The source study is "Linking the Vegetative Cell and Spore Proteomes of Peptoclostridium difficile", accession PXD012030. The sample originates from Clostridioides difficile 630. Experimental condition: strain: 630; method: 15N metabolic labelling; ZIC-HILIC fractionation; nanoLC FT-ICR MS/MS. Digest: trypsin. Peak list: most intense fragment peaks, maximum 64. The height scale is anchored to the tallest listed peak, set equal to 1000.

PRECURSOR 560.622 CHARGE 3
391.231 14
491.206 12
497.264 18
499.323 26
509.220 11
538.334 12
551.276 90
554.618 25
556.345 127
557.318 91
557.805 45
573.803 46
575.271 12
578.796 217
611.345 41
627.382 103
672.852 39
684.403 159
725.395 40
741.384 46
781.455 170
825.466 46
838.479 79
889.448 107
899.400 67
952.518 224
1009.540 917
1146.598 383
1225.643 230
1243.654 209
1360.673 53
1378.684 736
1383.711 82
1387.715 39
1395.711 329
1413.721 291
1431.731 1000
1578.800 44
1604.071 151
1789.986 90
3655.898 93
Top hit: TFSTPHGGGGPGAGPVGVK, 99%
PTMs: none
Theoretical neutral mass: 1678.8427 Da
Share of listed intensity explained: 60%
Protein's organism: Clostridioides difficile
Residues the ladder does not order: P15-K19
Labelled peaks: y9++ 391.23, y5 499.32, p-H2O+++ 554.62, y6 556.35, y14++ 573.80, y7 627.38, y16++ 672.85, y8 684.40, y9 781.46, y10 838.48, b10 899.40, y12 952.52, y13 1009.54, y14 1146.60, y15 1243.65, y17-H2O 1413.72, y17 1431.73, y18 1578.80